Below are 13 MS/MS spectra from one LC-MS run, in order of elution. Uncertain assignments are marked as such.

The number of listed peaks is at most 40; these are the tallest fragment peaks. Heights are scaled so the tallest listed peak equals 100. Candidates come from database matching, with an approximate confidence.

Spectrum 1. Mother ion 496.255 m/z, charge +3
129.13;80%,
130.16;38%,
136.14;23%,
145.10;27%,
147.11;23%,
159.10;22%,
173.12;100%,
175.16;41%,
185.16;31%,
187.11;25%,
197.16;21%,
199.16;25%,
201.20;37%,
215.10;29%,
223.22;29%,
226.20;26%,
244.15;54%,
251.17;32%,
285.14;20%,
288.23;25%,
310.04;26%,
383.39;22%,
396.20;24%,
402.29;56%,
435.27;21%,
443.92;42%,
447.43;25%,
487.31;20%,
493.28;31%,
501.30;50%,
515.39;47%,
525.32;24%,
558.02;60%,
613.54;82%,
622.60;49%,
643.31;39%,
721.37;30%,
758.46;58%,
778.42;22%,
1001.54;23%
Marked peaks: 145.10: a2; 173.12: b2; 175.16: y1; 187.11: b4++; 226.20: b3-H2O; 244.15: b3; 288.23: y2; 402.29: y3; 443.92: y7++; 501.30: y8++; 515.39: y4; 558.02: y9++; 622.60: y10++; 643.31: y5; 758.46: y6; 1001.54: y8
Potential peptides:
- DGAEIDKN[Deamidated]QINIR	85%
- DGAEIDKNQ[Deamidated]INIR	10%
Too few site-determining ions to place the modification firmly.
Matched intensity: 49%; Bonds covered: 11 of 12; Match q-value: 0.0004; Measured neutral mass: 1485.743 Da

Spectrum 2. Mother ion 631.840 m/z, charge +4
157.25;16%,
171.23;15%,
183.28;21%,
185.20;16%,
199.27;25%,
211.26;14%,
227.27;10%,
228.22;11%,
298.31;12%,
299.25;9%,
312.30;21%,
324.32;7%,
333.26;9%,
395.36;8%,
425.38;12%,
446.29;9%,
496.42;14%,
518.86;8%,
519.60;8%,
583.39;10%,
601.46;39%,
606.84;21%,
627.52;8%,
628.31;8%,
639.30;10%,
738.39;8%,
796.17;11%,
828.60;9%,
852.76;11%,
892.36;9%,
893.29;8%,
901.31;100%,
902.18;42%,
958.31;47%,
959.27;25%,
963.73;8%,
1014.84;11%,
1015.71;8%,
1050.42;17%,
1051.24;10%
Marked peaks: 171.23: a2; 199.27: b2; 312.30: b3; 333.26: y3; 425.38: b4; 446.29: y4; 496.42: b5; 518.86: y9++; 583.39: y5; 601.46: y16+++; 627.52: p-H2O++++; 738.39: y13++; 796.17: y14++; 852.76: y15++; 901.31: y16++; 958.31: y17++
Potential peptides:
- TPILAIN[Deamidated]PIDRPGEPENLHIADK	55%
- TPILAINPIDRPGEPEN[Deamidated]LHIADK	25%
Too few site-determining ions to place the modification firmly.
Measured neutral mass: 2523.331 Da

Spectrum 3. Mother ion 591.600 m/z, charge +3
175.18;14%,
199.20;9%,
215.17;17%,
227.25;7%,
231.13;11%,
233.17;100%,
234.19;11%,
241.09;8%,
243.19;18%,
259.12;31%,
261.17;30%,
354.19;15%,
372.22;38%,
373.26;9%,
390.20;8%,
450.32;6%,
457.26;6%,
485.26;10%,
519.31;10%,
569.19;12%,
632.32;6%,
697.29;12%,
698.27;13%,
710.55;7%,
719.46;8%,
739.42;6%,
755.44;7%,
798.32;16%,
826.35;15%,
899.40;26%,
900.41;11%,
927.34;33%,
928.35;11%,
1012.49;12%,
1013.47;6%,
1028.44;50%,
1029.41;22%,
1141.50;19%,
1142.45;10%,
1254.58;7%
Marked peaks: 175.18: y1; 233.17: a2; 243.19: b2-H2O; 261.17: b2; 372.22: b3-H2O; 390.20: b3; 519.31: b4; 632.32: b5; 698.27: y3; 826.35: y4; 927.34: y5; 928.35: y5 isotope; 1028.44: y6; 1029.41: y6 isotope; 1141.50: y7; 1142.45: y7 isotope; 1254.58: y8
Potential peptides:
- FLEELLTTQC[Glutathione]DR	90%
Matched intensity: 61%; Bonds covered: 9 of 11; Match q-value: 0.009; Measured neutral mass: 1771.778 Da

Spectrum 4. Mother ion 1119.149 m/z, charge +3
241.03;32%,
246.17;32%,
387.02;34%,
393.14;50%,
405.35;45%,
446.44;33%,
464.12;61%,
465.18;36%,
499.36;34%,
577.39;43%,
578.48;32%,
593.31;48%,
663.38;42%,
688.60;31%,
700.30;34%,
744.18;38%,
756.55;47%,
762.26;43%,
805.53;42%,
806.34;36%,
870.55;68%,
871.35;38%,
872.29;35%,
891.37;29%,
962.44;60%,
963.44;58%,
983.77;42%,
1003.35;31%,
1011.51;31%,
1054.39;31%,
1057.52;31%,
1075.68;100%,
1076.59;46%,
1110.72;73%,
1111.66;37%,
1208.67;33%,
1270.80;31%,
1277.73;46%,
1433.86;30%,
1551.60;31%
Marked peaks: 246.17: y2; 393.14: y3; 405.35: b3; 446.44: b7++ or y4-H2O; 464.12: y4; 593.31: y5; 663.38: b5; 756.55: y6; 762.26: b6; 870.55: y7; 871.35: y7 isotope; 891.37: b7; 962.44: b8; 983.77: y8; 1011.51: y15++; 1075.68: b9 or y17++; 1277.73: b11
Potential peptides:
- M[Oxidation]KEEEVEALMAGQEDSNGC[Glutathione]INYEAFVK	80%
Measured neutral mass: 3354.425 Da

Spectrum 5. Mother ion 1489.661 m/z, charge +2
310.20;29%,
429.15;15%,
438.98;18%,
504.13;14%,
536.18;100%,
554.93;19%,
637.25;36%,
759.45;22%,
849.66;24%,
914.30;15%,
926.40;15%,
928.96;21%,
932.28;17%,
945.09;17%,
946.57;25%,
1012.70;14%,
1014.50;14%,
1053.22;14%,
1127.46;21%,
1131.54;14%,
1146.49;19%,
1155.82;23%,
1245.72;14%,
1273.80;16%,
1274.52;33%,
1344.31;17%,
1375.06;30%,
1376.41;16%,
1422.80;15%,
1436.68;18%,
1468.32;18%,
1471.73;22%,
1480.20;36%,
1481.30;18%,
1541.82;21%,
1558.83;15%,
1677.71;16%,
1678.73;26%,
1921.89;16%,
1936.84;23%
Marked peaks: 310.20: y2; 438.98: y3; 536.18: y4 or b4; 637.25: y5; 926.40: b7; 1273.80: y10; 1436.68: y11; 1480.20: p-H2O++; 1541.82: b12; 1677.71: y13
Potential peptides:
- YQEDFENMKDQIYFMQTETPEYK at M+1	70%
- YQEDFENMKDQIYFMQ[Deamidated]TETPEYK	15%
Deamidation and a 13C precursor both add about 1 Da.
Measured neutral mass: 2977.307 Da (M+1 peak)

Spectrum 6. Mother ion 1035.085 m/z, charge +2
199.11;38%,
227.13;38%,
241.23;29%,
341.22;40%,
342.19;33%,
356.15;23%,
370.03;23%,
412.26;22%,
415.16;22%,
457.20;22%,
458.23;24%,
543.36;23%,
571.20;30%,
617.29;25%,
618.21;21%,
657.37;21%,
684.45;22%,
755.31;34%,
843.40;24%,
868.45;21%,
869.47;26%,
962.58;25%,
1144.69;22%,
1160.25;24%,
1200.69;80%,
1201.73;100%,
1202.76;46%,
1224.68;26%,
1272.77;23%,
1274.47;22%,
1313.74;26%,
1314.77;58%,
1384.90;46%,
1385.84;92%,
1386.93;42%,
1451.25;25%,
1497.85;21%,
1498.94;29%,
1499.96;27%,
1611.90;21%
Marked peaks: 458.23: b4; 543.36: a5; 571.20: b5; 657.37: y6; 684.45: b6; 755.31: b7; 868.45: b8; 1144.69: y11; 1201.73: y12; 1202.76: y12 isotope; 1314.77: y13; 1385.84: y14; 1386.93: y14 isotope; 1497.85: a15; 1498.94: y15; 1499.96: y15 isotope; 1611.90: y16
Potential peptides:
- KVDDLIALGGQ[Deamidated]TVTLQAAVR	70%
- KVDDLIALGGQTVTLQ[Deamidated]AAVR	10%
Too few site-determining ions to place the modification firmly.
Measured neutral mass: 2068.155 Da

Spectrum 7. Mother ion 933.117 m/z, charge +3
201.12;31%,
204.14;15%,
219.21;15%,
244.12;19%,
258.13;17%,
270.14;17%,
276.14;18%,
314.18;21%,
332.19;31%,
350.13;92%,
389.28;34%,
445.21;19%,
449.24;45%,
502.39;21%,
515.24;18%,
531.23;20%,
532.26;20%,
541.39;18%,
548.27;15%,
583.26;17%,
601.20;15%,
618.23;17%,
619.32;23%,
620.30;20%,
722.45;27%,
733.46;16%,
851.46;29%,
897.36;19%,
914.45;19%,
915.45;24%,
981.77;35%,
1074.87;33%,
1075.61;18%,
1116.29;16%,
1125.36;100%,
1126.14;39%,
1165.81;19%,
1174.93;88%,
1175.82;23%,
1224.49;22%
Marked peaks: 258.13: y2-H2O; 276.14: y2; 332.19: b3-H2O; 350.13: b3; 389.28: y3; 449.24: b4; 502.39: y4; 548.27: b5; 722.45: y6; 851.46: y7; 981.77: y18++; 1074.87: y19++; 1075.61: y9-H2O; 1116.29: y20-H2O++; 1125.36: y20++; 1165.81: y21-H2O++; 1174.93: y21++; 1224.49: y22++
Potential peptides:
- DSM[Oxidation]VVTWARPVDDGGTEIEGYILEK at M+1	35%
Measured neutral mass: 2796.329 Da (M+1 peak)

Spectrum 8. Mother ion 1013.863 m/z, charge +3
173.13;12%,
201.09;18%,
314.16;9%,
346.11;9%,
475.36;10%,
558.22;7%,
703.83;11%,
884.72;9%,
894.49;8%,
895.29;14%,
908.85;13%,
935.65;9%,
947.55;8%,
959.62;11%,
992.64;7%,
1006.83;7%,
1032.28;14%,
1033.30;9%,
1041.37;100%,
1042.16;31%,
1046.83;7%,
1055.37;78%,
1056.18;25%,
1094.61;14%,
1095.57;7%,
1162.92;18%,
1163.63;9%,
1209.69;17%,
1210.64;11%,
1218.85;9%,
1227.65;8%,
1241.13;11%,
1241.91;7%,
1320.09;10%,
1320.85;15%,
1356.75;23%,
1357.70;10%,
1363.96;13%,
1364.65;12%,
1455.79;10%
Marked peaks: -
Potential peptides: unassigned
Measured neutral mass: 3038.567 Da

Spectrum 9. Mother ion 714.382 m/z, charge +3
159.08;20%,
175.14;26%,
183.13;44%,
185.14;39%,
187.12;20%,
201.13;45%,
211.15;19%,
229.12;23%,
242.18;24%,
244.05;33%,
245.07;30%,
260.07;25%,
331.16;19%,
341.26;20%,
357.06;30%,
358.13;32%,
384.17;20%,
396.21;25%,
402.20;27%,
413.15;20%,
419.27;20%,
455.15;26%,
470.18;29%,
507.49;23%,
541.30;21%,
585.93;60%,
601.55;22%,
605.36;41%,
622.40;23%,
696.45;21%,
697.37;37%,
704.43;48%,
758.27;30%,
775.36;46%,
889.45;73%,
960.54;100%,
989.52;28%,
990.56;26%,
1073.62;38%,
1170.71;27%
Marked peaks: 201.13: a2; 211.15: b2-H2O; 229.12: b2; 358.13: b3; 507.49: y4; 696.45: a6; 758.27: y13++ or b13-H2O++; 989.52: y8
Potential peptides:
- DIEIK[Formyl]PSVELPFHTFNVK	35%
- SPPPRSPPPRSPPPSPPTHR	5%
More than one sequence is compatible with the scan.
Measured neutral mass: 2140.124 Da

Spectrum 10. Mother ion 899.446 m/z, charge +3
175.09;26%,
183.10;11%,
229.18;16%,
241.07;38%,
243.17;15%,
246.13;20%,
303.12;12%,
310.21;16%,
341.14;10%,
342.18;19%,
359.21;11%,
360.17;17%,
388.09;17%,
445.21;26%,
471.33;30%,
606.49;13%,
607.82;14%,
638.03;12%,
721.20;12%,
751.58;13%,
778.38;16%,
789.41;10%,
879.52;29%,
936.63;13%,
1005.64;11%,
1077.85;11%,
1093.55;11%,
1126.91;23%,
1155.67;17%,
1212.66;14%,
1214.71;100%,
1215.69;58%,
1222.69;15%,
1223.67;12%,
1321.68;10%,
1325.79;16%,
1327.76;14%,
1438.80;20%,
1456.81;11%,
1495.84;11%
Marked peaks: 229.18: y2-NH3; 241.07: b2; 246.13: y2; 342.18: y3-NH3; 359.21: y3; 360.17: a3; 388.09: b3; 445.21: b4; 751.58: y21+++; 778.38: y7; 879.52: y8; 936.63: y17++; 1077.85: y20++; 1093.55: y10; 1126.91: y21++; 1222.69: y11; 1223.67: y11 isotope; 1321.68: y12
Potential peptides:
- [Formyl]-DPFGPPDAPDKPIVEDVTSNSMLVK	85%
Matched intensity: 41%; Bonds covered: 12 of 24; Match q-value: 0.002; Measured neutral mass: 2695.316 Da

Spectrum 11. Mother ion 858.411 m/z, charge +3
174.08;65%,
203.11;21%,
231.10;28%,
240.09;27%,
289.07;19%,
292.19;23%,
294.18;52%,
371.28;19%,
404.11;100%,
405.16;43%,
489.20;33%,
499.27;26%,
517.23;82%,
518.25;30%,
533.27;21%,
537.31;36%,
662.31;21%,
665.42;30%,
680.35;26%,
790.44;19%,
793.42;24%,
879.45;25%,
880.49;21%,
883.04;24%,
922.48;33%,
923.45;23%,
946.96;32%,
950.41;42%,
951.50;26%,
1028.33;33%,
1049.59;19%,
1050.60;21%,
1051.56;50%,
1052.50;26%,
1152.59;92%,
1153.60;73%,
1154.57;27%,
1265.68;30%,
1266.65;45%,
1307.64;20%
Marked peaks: 294.18: y2; 537.31: y4; 665.42: y5; 793.42: y6; 922.48: y7; 923.45: y7 isotope; 946.96: y16++; 1028.33: y17++; 1051.56: y8 or b9; 1152.59: y9; 1153.60: y9 isotope; 1265.68: y10
Potential peptides:
- [Formyl]-M[Oxidation]DDIYKAAVEQLTEEQKNEFK	60%
- M[Oxidation]DDIYK[Formyl]AAVEQLTEEQKNEFK	5%
Too few site-determining ions to place the modification firmly.
Measured neutral mass: 2572.211 Da

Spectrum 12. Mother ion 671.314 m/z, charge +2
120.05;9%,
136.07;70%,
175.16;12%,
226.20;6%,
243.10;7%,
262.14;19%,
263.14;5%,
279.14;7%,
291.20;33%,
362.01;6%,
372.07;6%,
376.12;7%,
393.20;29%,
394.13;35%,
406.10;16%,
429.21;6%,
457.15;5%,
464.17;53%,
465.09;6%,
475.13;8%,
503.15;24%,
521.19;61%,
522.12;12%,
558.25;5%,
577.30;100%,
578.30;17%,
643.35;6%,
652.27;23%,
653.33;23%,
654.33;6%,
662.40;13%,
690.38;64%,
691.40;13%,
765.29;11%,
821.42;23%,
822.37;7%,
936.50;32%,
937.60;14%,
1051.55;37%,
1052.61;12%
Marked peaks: 136.07: Y immonium; 175.16: y1; 262.14: y2; 291.20: b2; 376.12: y3-NH3; 393.20: y3; 406.10: b3; 464.17: y4; 465.09: y4 isotope; 503.15: b4-H2O; 521.19: b4; 522.12: b4 isotope; 577.30: y5; 578.30: y5 isotope; 652.27: b5; 662.40: p-H2O++; 690.38: y6; 691.40: y6 isotope; 765.29: b6; 821.42: y7; 822.37: y7 isotope; 936.50: y8; 937.60: y8 isotope; 1051.55: y9; 1052.61: y9 isotope
Potential peptides:
- [Formyl]-VYDDMILAMSR	85%
Matched intensity: 83%; Bonds covered: 9 of 10; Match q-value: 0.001; Measured neutral mass: 1340.613 Da

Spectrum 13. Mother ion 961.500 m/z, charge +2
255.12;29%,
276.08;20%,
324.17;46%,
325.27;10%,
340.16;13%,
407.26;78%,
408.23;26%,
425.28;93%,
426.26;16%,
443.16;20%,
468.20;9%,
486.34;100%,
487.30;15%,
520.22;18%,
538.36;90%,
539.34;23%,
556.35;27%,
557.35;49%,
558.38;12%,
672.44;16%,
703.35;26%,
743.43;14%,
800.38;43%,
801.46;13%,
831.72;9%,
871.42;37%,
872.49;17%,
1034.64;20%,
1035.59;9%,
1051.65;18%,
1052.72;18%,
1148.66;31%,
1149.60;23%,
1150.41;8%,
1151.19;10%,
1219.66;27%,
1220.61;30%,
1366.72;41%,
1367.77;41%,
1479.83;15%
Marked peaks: 255.12: b2; 276.08: y2; 324.17: b3-H2O; 425.28: b4-H2O; 426.26: b4-H2O isotope; 443.16: b4; 468.20: y4-H2O; 486.34: y4; 487.30: y4 isotope; 538.36: b5-H2O; 539.34: b5-H2O isotope; 556.35: b5; 557.35: y5; 558.38: y5 isotope; 672.44: y6; 703.35: b6; 743.43: y7; 800.38: y8; 801.46: y8 isotope; 871.42: y9; 872.49: y9 isotope; 1034.64: y10; 1035.59: y10 isotope; 1051.65: b9; 1148.66: y11; 1149.60: y11 isotope; 1219.66: y12; 1366.72: y13; 1367.77: y13 isotope; 1479.83: y14
Potential peptides:
- [Formyl]-LLSTLFANYAGADAPIEK	85%
Matched intensity: 81%; Bonds covered: 13 of 17; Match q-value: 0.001; Measured neutral mass: 1920.985 Da

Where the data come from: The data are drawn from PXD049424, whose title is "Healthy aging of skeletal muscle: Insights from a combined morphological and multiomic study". Sample organism: Homo sapiens. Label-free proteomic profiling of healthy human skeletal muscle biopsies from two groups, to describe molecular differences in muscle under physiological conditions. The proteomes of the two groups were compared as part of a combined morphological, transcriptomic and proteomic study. Sample details: material: skeletal muscle biopsy; clinical group: healthy (no neuromuscular disorder); extract: whole tissue protein lysate, tryptic digest. Proteins were digested with trypsin. Spectra were acquired by HCD fragmentation; the instrument was Orbitrap Fusion Lumos. Fragments were measured at unit resolution, so match them within 0.5 m/z.